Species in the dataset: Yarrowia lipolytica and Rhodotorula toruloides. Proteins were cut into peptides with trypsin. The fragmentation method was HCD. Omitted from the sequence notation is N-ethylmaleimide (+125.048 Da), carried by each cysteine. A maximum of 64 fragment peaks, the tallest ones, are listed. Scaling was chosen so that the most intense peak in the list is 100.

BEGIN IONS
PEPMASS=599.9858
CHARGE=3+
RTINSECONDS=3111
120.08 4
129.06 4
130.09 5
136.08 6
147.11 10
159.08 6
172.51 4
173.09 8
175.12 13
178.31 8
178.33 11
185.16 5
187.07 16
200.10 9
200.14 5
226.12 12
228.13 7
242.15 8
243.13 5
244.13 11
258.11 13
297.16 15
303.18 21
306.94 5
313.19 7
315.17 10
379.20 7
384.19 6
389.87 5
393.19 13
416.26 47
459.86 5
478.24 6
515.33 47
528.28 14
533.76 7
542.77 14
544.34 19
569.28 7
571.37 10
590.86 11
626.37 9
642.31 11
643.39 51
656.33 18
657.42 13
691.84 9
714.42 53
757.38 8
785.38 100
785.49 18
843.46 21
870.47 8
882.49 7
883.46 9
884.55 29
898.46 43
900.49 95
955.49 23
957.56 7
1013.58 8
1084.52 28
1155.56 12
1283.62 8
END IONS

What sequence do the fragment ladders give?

Precursor at m/z 599.9858 and 3+, hence neutral mass 1796.936 Da.

y series from the C-terminal end, starting value H2O + H+ (19.018):
y1 175.12: +156.10 = R
y2 303.18: +128.06 = Q
y3 416.26: +113.08 = L/I
y4 515.33: +99.07 = V
y5 643.39: +128.06 = Q
y6 714.42: +71.03 = A
y7 843.46: +129.04 = E
y8 900.49: +57.03 = G
y9 1013.58: +113.09 = L/I
From the last y ion to the whole peptide (MH+): 784.36 = unidentified residues

Here is the b series, read from the N-terminus and starting from a proton (1.007):
b(n) 528.28: +527.27 = unidentified residues
b(n) 656.33: +128.05 = Q
b(n) 785.38: +129.05 = E
b(n) 898.46: +113.08 = L/I
b(n) 955.49: +57.03 = G
b(n) 1084.52: +129.03 = E
b(n) 1155.56: +71.04 = A
b(n) 1283.62: +128.06 = Q

Putting the steps together: (527.27 Da)QELGEAQVLQR. This is not a full sequence. Read L as L or I.

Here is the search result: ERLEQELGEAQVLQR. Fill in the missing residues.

- ERLE: calculated 527.270, observed 527.27
Total: 1796.938 Da calculated, 1796.936 Da from the precursor.

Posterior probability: 98%
What each peak is: 175.12 = y1 +R, 303.18 = y2 +Q, 416.26 = y3 +L, 515.33 = y4 +V, 643.39 = y5 +Q, 714.42 = y6 +A, 843.46 = y7 +E, 900.49 = y8 +G, 1013.58 = y9 +L, 528.28 = b4, 656.33 = b5 +Q, 785.38 = b6 +E, 393.19 = b6^2, 898.46 = b7 +L, 955.49 = b8 +G, 478.24 = b8^2, 1084.52 = b9 +E, 542.77 = b9^2, 1155.56 = b10 +A, 1283.62 = b11 +Q, 642.31 = b11^2, 691.84 = b12^2 +V, 626.37 = y5-17, 882.49 = y8-18, 883.46 = y8-17, 384.19 = b6-18^2, 533.76 = b9-18^2, 569.28 = b10-18^2, 757.38 = a6, 870.47 = a7, 159.08 = int. GE-28, 187.07 = int. GE, 200.10 = int. AQ, 200.14 = int. QV-28, 228.13 = int. QV, 242.15 = int. LQ, 243.13 = int. LE, 258.11 = int. EQ